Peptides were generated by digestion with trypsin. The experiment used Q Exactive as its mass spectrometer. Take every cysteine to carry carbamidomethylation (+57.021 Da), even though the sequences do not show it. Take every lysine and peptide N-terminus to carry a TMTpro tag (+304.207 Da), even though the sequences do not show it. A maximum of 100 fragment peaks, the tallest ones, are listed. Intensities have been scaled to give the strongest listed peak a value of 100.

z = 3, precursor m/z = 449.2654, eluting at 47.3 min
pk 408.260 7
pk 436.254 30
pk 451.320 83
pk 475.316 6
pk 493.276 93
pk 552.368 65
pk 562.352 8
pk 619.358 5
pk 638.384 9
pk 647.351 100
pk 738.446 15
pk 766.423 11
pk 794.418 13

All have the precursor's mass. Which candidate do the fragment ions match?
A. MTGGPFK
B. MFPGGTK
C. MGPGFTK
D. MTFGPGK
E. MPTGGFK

Candidate C: MGPGFTK.

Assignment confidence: 0.99
Ion assignments: a1 (408.260); b1 (436.254); y1 (451.320); b2 (493.276); y2 (552.368); a4 (619.358); b4 (647.351); y4-H2O (738.446); a5 (766.423); b5 (794.418)